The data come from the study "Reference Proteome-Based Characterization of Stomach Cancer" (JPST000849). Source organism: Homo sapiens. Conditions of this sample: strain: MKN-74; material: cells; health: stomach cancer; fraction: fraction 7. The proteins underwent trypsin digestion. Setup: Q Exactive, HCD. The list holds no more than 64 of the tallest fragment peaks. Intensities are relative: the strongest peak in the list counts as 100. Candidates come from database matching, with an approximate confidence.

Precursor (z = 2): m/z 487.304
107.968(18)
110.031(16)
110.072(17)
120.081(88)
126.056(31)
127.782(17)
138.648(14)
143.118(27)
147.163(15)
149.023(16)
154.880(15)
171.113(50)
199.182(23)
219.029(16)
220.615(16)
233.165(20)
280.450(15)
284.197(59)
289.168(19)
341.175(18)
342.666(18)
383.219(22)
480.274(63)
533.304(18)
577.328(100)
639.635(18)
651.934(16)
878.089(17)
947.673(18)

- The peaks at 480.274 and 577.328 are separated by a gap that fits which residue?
  Gap: 97.054 | Match: proline (P) | Residue mass: 97.053

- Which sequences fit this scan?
  - GLLLPPPMK[Label:13C(6)15N(2)]: secure

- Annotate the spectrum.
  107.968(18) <?>
110.031(16) <?>
110.072(17) <?>
120.081(88) <?>
126.056(31) <?>
127.782(17) <?>
138.648(14) <?>
143.118(27) <a2>
147.163(15) <?>
149.023(16) <?>
154.880(15) <?>
171.113(50) <b2>
199.182(23) <?>
219.029(16) <?>
220.615(16) <?>
233.165(20) <?>
280.450(15) <?>
284.197(59) <b3>
289.168(19) <y5^2>
341.175(18) <?>
342.666(18) <?>
383.219(22) <y3>
480.274(63) <y4>
533.304(18) <?>
577.328(100) <y5>
639.635(18) <?>
651.934(16) <?>
878.089(17) <?>
947.673(18) <?>

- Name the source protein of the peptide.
  Eukaryotic translation initiation factor 5B (EIF5B, O60841), residues 903 to 911.

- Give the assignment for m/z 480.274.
  m/z 480.274 represents y4, namely the last 4 residues (PPMK), charge 1+.

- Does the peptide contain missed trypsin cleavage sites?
  None were missed.

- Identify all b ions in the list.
  b2 and b3.